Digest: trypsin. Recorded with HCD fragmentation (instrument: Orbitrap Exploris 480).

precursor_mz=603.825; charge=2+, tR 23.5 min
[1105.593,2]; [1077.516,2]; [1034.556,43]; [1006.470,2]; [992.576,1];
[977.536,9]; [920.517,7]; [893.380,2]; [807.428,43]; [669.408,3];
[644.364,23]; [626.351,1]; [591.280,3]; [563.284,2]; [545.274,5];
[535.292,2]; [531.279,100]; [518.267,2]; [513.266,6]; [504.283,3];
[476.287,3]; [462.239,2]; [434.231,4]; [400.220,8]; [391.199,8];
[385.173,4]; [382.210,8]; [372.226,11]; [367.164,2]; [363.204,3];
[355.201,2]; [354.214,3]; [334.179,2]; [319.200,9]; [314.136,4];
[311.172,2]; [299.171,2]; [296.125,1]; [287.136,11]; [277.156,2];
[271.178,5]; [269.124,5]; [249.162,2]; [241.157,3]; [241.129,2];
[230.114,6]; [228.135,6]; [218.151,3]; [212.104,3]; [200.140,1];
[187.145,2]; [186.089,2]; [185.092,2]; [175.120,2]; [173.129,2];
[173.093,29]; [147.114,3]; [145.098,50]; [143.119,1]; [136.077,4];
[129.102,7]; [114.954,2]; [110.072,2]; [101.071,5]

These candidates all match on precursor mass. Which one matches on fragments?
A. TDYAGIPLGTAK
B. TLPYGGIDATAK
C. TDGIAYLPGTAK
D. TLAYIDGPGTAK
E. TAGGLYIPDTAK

Choice E (TAGGLYIPDTAK). Tally of matched b and y ions: 4 for A, 4 for B, 4 for C, 4 for D and 16 for E.

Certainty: 99%
Fragment annotation: 129.102 [y1-H2O+]; 136.077 [immonium Y]; 145.098 [a2+]; 147.114 [y1+]; 173.093 [b2+]; 186.089 [AGG internal]; 200.140 [y2-H2O+]; 212.104 [b3-H2O+]; 218.151 [y2+]; 228.135 [GGL internal]; 230.114 [b3+]; 249.162 [LY-CO internal]; 269.124 [b4-H2O+]; 277.156 [LY internal]; 287.136 [b4+]; 296.125 [PDT-H2O internal]; 299.171 [AGGL internal]; 314.136 [PDT internal]; 319.200 [y3+]; 334.179 [GLY internal]; 372.226 [a5+]; 382.210 [b5-H2O+]; 385.173 [PDTA internal]; 391.199 [GGLY internal]; 400.220 [b5+]; 434.231 [y4+]; 513.266 [y5-H2O+]; 531.279 [y5+]; 535.292 [a6+]; 545.274 [b6-H2O+]; 563.284 [b6+]; 626.351 [y6-H2O+]; 644.364 [y6+]; 807.428 [y7+]; 920.517 [y8+]; 977.536 [y9+]; 1034.556 [y10+]; 1105.593 [y11+]